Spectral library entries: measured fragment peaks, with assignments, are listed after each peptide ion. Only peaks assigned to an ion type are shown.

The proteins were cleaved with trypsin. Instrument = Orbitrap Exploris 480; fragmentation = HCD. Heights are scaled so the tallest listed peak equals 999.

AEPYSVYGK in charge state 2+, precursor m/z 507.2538
102.055 , 257 = E immonium
129.103 , 219 = y1-H2O
136.077 , 130 = Y immonium
147.114 , 119 = y1
173.093 , 772 = a2
201.088 , 379 = b2
204.136 , 224 = y2
367.201 , 374 = y3
407.214 , 999 = y7 2+
461.199 , 120 = b4
466.267 , 123 = y4
553.298 , 813 = y5
716.364 , 610 = y6
813.417 , 772 = y7
Estimated confidence: 99%